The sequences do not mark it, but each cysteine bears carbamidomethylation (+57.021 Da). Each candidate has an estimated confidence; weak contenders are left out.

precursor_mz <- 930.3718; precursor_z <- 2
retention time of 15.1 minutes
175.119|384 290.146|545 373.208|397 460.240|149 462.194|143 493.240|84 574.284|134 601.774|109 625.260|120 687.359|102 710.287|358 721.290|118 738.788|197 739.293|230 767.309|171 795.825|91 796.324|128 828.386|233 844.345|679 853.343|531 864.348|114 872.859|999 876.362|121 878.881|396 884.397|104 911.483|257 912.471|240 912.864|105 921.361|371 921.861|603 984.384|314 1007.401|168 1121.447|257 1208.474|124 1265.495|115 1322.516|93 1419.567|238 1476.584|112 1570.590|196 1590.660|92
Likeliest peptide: DGPGGGPGGSHMGGNYGDDR, 99%
PTMs: none; Error: +0.1 ppm; Bond coverage: 18 of 19; From protein: RNA-binding protein FUS (FUS, P35637); Protein positions: 453-472; Measured neutral mass: 1858.729 Da; Stretches of unproven order: G17-D18
Explained peaks: y1 = 175.119, y2 = 290.146, y4 = 462.194, y5 = 625.260, y14++ = 710.287, b10-H2O = 721.290, b10 = 739.293, y16++ = 767.309, y17++ = 795.825, y7 = 796.324, y18++ = 844.345, y8 = 853.343, y19-NH3++ = 864.348, y19++ = 872.859, b11 = 876.362, p-H2O++ = 921.361, p-NH3++ = 921.861, y9 = 984.384, b12 = 1007.401, b14 = 1121.447, y11 = 1208.474, y12 = 1265.495, y13 = 1322.516, y14 = 1419.567, y15 = 1476.584, b18 = 1570.590

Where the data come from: Source species: Homo sapiens. Experimental condition: run type: fraction series; strain: Hep3B; material: cells; health: hepatocellular carcinoma; method: Q Exactive, data-dependent LC-MS/MS; fraction: fraction 16. MS/MS fragmentation: HCD.